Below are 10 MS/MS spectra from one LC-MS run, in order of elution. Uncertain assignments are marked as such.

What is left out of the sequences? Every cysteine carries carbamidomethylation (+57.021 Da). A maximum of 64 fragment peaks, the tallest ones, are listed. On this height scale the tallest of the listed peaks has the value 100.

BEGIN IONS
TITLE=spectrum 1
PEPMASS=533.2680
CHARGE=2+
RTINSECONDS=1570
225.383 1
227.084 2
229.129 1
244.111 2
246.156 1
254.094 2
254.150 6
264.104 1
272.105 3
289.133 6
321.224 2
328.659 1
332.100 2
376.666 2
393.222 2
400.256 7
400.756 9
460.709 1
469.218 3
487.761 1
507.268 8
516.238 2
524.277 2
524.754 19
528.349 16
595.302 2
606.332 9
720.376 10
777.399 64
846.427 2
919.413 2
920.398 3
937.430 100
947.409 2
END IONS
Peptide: KCGNVNFAR (99%)
Molecular formula: C44H72N16O13S; Mass error: +2.7 ppm; Bond coverage: 7 of 8
Peaks accounted for: y2 at 246.156, y3 at 393.222, y4 at 507.268, y5 at 606.332, y6 at 720.376, y7 at 777.399, y8 at 937.430, y8++ at 469.218, b2 at 289.133, y2-NH3 at 229.129, y8-NH3 at 920.398, y8-NH3++ at 460.709, b2-NH3 at 272.105, precursor-NH3++ at 524.754, internal CGN at 332.100

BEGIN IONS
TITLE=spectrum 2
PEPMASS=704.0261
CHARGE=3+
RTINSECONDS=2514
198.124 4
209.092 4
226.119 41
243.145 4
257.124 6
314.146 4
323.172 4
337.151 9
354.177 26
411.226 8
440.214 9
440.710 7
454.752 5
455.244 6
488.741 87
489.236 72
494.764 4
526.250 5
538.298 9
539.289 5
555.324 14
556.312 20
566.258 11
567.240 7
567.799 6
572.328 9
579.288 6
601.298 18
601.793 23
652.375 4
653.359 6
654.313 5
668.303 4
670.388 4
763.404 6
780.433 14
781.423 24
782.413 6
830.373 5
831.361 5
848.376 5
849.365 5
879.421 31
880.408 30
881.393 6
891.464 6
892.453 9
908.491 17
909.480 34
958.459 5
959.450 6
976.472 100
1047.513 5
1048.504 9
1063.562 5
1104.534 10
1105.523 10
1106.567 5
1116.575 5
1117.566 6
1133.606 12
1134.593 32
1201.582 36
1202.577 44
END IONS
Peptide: KIGQQ[Deamidated]PQQPGAPPQQDYTK (45%); or KIGQ[Deamidated]QPQQPGAPPQQDYTK (40%); or KIGQQPQ[Deamidated]QPGAPPQQDYTK (10%); or KIGQQPQQ[Deamidated]PGAPPQQDYTK (5%)
Positional isomers that this scan does not fully resolve.
Peaks accounted for for the leading candidate: y3 at 411.226, y4 at 526.250, y5 at 654.313, y7 at 879.421, y7++ at 440.214, y8 at 976.472, y8++ at 488.741, y9 at 1047.513, y10 at 1104.534, y11 at 1201.582, y11++ at 601.298, b5 at 556.312, b6 at 653.359, b7 at 781.423, b8 at 909.480, b8++ at 455.244, b10 at 1063.562, b11 at 1134.593, b11++ at 567.799, y8-H2O at 958.459, y8-NH3 at 959.450, b5-H2O at 538.298, b5-NH3 at 539.289, b7-H2O at 763.404, b8-H2O at 891.464, b8-NH3 at 892.453, b9-H2O++ at 494.764, b11-H2O at 1116.575, b11-NH3 at 1117.566, internal PQ-CO at 198.124, internal PQ at 226.119, internal QQ at 257.124, internal PPQ at 323.172, internal PQQ at 354.177, internal PPQQD at 566.258, internal PQQPGA at 579.288, y11 13C at 1202.577

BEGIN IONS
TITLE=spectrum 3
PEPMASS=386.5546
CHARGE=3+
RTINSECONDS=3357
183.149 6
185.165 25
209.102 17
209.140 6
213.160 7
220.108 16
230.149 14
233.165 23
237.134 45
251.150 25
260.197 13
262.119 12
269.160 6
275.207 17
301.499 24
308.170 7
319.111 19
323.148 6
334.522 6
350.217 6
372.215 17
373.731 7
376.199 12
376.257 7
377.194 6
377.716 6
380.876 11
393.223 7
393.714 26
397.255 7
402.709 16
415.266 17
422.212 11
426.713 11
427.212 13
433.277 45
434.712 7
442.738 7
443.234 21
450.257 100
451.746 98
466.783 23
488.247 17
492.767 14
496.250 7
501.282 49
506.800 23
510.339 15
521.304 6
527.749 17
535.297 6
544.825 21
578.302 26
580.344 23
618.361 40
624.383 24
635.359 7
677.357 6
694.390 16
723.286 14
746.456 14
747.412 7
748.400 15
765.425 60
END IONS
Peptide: [Carbamyl]-LVHANFGTKK (99%)
Molecular formula: C52H84N16O14; Mass error: +5.8 ppm; Bond coverage: 8 of 9
Peaks accounted for: y2 at 275.207, y3 at 376.257, y4 at 433.277, y5 at 580.344, y6 at 694.390, y7 at 765.425, y8++ at 451.746, y8+++ at 301.499, y9++ at 501.282, y9+++ at 334.522, b3 at 393.223, b5 at 578.302, y4-H2O at 415.266, y6-NH3 at 677.357, y7-H2O at 747.412, y7-NH3 at 748.400, y8-H2O++ at 442.738, y8-NH3++ at 443.234, y9-NH3++ at 492.767, precursor-NH3+++ at 380.876, internal VHA at 308.170, internal HAN at 323.148, internal VHAN at 422.212

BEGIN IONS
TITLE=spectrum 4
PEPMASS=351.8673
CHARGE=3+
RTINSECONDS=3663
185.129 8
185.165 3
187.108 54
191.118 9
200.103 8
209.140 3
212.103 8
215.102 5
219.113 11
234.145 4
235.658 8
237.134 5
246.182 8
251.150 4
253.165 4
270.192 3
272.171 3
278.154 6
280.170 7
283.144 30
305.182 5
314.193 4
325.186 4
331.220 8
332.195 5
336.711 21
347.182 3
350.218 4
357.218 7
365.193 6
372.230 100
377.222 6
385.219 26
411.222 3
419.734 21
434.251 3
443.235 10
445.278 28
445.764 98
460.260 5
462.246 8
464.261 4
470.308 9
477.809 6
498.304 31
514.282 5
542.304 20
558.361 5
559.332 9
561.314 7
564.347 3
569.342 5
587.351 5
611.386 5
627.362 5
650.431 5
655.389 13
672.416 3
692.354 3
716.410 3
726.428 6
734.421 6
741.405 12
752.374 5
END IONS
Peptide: YFALVERR (99%)
Molecular formula: C49H76N14O12; Mass error: +3.2 ppm; Bond coverage: 6 of 7
Peaks accounted for: y2 at 331.220, y3 at 460.260, y4 at 559.332, y4++ at 280.170, y5 at 672.416, y5++ at 336.711, y6++ at 372.230, y7++ at 445.764, y2-NH3 at 314.193, y3-NH3 at 443.235, y4-NH3 at 542.304, y5-NH3 at 655.389, y6-NH3 at 726.428, a2 at 283.144, internal AL at 185.129, internal FA-CO at 191.118, internal FA at 219.113, internal FAL at 332.195, internal VER at 385.219, internal LVER at 498.304

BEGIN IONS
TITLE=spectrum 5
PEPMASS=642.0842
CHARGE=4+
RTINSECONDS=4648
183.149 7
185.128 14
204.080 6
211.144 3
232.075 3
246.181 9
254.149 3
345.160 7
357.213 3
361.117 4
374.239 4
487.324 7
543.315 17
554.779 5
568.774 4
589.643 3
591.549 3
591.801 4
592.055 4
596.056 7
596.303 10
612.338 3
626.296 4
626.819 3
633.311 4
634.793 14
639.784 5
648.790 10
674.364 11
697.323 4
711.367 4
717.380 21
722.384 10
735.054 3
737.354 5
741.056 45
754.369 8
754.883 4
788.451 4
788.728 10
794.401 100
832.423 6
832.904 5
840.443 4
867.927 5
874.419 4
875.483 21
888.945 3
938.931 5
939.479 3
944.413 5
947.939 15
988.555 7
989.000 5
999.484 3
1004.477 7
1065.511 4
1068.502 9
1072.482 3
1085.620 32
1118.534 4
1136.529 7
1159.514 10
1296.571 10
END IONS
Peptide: ALCAEADRLQQSHPLSATQ[Deamidated]IQVK (98%)
Molecular formula: C108H181N33O37S; Mass error: +2.3 ppm; Bond coverage: 11 of 22
Peaks accounted for: y2 at 246.181, y3 at 374.239, y4 at 487.324, y7 at 788.451, y8 at 875.483, y10 at 1085.620, y10++ at 543.315, y16+++ at 612.338, y18+++ at 674.364, y19+++ at 717.380, y20+++ at 741.056, y21+++ at 794.401, y21++++ at 596.056, b2 at 185.128, b3 at 345.160, y3-NH3 at 357.213, internal PL-CO at 183.149, internal CA-CO at 204.080, internal PL at 211.144, internal CA at 232.075, internal CAE at 361.117, y21++++ 13C at 596.303

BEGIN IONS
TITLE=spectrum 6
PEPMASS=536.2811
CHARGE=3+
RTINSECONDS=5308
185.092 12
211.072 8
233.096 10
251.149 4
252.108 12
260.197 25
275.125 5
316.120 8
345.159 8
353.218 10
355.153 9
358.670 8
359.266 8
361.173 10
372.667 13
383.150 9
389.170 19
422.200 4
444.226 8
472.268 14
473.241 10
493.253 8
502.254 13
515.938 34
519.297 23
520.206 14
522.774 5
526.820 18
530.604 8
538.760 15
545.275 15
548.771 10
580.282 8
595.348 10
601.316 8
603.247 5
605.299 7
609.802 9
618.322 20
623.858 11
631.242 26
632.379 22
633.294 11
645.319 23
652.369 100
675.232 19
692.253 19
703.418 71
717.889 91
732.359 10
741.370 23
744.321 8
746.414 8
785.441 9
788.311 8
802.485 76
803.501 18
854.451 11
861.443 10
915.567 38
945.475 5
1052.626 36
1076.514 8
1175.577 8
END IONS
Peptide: [Carbamyl]-EMGGHHIVALCVLK (99%)
Molecular formula: C69H115N21O19S2; Mass error: +5.9 ppm; Bond coverage: 12 of 13
Peaks accounted for: y2 at 260.197, y3 at 359.266, y4 at 519.297, y5 at 632.379, y6 at 703.418, y7 at 802.485, y8 at 915.567, y9 at 1052.626, y9++ at 526.820, y10++ at 595.348, y11++ at 623.858, y12++ at 652.369, y13++ at 717.889, b6 at 692.253, precursor-NH3+++ at 530.604, internal HI at 251.149, internal GGH at 252.108, internal HH at 275.125, internal ALC at 345.159, internal MGGH at 383.150, internal GGHH at 389.170, internal VALC at 444.226

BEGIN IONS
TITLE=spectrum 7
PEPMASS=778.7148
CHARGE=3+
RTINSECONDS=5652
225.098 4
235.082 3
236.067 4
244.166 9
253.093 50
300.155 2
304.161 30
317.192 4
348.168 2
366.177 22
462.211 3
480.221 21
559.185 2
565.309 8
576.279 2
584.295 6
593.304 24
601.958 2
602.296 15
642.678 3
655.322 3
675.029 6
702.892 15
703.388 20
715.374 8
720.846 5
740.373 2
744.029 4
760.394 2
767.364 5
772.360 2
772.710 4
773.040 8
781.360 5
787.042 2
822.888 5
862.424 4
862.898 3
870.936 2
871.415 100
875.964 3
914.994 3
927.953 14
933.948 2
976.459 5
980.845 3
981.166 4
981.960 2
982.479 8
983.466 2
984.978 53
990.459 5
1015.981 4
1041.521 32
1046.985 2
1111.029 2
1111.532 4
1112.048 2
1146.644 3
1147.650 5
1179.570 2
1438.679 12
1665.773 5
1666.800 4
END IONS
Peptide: DHINLPGFSGQ[Deamidated]NPLRGPNDER (85%); or other (15%)
Molecular formula: C99H152N32O34; Mass error: +3.3 ppm; Bond coverage: 9 of 20
Peaks accounted for: y2 at 304.161, y10++ at 584.295, y13++ at 720.846, y15++ at 822.888, y16++ at 871.415, y17++ at 927.953, y18++ at 984.978, y19++ at 1041.521, y20+++ at 740.373, b2 at 253.093, b3 at 366.177, b4 at 480.221, b5 at 593.304, b19++ at 1015.981, y16-NH3++ at 862.898, y18-NH3++ at 976.459, b2-H2O at 235.082, b3-H2O at 348.168, b4-H2O at 462.211, b5-NH3 at 576.279, a2 at 225.098, a5 at 565.309, precursor-H2O+++ at 772.710, precursor-NH3+++ at 773.040

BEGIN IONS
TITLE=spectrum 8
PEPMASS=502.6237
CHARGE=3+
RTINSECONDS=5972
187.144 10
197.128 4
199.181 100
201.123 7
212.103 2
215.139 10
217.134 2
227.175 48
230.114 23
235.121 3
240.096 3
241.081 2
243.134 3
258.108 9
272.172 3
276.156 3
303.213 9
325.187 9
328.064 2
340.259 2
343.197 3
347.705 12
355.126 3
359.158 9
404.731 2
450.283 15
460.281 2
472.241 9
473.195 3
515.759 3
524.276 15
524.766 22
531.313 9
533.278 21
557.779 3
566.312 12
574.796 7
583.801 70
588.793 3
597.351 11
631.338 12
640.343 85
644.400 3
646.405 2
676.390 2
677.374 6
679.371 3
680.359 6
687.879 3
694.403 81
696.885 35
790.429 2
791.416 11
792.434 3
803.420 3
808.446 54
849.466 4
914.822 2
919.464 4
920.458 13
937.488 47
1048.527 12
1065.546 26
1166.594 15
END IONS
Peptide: ILLTQENPFFRK (99%)
Molecular formula: C71H112N18O18; Mass error: +6.0 ppm; Bond coverage: 10 of 11
Peaks accounted for: y2 at 303.213, y3 at 450.283, y4 at 597.351, y5 at 694.403, y5++ at 347.705, y6 at 808.446, y7 at 937.488, y8 at 1065.546, y8++ at 533.278, y9 at 1166.594, y9++ at 583.801, y10++ at 640.343, y11++ at 696.885, b2 at 227.175, b3 at 340.259, y3-NH3++ at 217.134, y5-NH3 at 677.374, y6-NH3 at 791.416, y7-NH3 at 920.458, y8-NH3 at 1048.527, y8-H2O++ at 524.276, y8-NH3++ at 524.766, y9-H2O++ at 574.796, y10-H2O++ at 631.338, y11-H2O++ at 687.879, a2 at 199.181, internal LT-CO at 187.144, internal LT-H2O at 197.128, internal NP at 212.103, internal LT at 215.139, internal TQ at 230.114, internal QE-H2O at 240.096, internal QE at 258.108, internal LTQ-H2O at 325.187, internal LTQ at 343.197, internal TQE at 359.158, internal LTQE at 472.241, internal TQEN at 473.195

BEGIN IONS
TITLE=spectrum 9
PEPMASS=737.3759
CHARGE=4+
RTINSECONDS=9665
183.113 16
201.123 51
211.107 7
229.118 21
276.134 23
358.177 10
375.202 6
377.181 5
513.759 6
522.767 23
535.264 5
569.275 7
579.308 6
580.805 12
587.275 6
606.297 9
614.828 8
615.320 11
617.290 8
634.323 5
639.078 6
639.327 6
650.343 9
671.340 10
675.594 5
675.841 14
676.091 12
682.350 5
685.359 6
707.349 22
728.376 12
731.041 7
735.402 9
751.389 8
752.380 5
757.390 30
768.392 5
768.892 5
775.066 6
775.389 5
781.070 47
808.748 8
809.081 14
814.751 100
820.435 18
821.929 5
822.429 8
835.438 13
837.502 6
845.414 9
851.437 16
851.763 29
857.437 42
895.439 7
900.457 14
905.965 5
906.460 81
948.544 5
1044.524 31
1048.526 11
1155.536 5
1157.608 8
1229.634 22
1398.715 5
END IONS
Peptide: EVFQTASERVEAEGLAALHSLTACLSR isolated at M+1 (75%); or EVFQ[Deamidated]TASERVEAEGLAALHSLTACLSR (15%)
A deamidated peptide is hard to tell from a heavier isotope of the unmodified one.
Peaks accounted for for the leading candidate: y4 at 535.264, y5 at 606.297, y6 at 707.349, y7 at 820.435, y9 at 1044.524, y9++ at 522.767, y10 at 1157.608, y10++ at 579.308, y11++ at 614.828, y12++ at 650.343, y14++ at 735.402, y16++ at 835.438, y19+++ at 685.359, y20+++ at 728.376, y21+++ at 757.390, y22+++ at 781.070, y23+++ at 814.751, y24+++ at 857.437, y25+++ at 906.460, b2 at 229.118, b25+++ at 895.439, y9-H2O++ at 513.759, b2-H2O at 211.107, b3-H2O at 358.177, a2 at 201.123, internal FQ at 276.134, internal VFQ at 375.202, internal FQT at 377.181

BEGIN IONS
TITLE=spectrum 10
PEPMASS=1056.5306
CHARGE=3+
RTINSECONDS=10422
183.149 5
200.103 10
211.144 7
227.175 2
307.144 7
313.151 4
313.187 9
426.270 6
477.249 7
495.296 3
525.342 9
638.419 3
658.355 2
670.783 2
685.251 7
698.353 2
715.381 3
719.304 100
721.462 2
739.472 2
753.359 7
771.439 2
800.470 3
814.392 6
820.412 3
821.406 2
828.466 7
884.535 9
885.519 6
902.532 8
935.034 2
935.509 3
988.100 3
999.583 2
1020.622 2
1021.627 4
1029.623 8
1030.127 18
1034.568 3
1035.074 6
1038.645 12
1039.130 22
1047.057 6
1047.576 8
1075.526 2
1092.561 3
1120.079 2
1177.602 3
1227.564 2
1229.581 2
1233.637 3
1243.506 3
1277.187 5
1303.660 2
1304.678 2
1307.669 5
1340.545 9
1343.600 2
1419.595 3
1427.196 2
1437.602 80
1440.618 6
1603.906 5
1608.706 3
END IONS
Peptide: AQILVLTYPLIGN[Deamidated]YGIPPDEMDEFGLCK (85%); or AQILVLTYPLIGNYGIPPDEMDEFGLCK isolated at M+1 (15%)
A deamidated peptide is hard to tell from a heavier isotope of the unmodified one.
Molecular formula: C145H223N31O44S2; Mass error: +2.9 ppm; Bond coverage: 14 of 27
Peaks accounted for for the leading candidate: y2 at 307.144, y4 at 477.249, y6 at 753.359, y10 at 1243.506, y11 at 1340.545, y11++ at 670.783, y12 at 1437.602, y12++ at 719.304, b2 at 200.103, b3 at 313.187, b4 at 426.270, b5 at 525.342, b6 at 638.419, b7 at 739.472, b8 at 902.532, b9 at 999.583, y12-H2O at 1419.595, b7-H2O at 721.462, internal PL-CO at 183.149, internal PL at 211.144, internal IL at 227.175, internal PPDEMD at 685.251

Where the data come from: The sample under study is from Homo sapiens. Enzyme used for proteolysis: trypsin. MS/MS fragmentation: HCD.